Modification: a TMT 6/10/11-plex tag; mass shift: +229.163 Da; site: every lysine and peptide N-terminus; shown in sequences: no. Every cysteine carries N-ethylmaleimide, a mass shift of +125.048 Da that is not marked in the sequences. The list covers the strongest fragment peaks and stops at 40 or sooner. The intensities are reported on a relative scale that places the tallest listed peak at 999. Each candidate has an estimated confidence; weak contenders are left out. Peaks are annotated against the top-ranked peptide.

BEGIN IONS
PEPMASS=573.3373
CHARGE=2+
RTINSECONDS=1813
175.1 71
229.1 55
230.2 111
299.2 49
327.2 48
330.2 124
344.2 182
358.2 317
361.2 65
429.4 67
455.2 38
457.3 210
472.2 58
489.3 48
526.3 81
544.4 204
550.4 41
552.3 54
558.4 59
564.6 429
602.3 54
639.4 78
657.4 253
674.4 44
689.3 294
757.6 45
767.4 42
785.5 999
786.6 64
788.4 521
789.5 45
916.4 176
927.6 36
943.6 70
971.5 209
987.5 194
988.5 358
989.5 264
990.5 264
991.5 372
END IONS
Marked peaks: 175.1: y1; 330.2: a1; 344.2: y2-NH3; 358.2: b1; 361.2: y2; 429.4: a2; 457.3: b2; 472.2: y3-NH3; 489.3: y3; 526.3: b3-H2O; 544.4: b3; 564.6: prec-H2O^2; 602.3: y4; 639.4: b4-H2O; 657.4: b4; 689.3: y5; 757.6: a5; 767.4: b5-H2O; 785.5: b5; 786.6: b5+i; 788.4: y6; 789.5: y6+i; 943.6: a6; 971.5: b6
Shortlist:
1. QVSLQWR	secure
Chemical formula: C49[13C]4H85N14[15N]O13
Monoisotopic mass: 1144.6556 Da
Error: +3.9 ppm
Explained intensity: 68%
Backbone bonds with an ion: 6 of 6
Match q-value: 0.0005
Species: Mus musculus

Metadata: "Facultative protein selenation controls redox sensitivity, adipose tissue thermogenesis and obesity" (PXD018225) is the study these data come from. Organism: Mus musculus. The enzyme used for digestion was trypsin. Recorded with CID fragmentation (instrument: LTQ Orbitrap Velos). Low-resolution MS/MS; allow 0.5 m/z on fragment masses.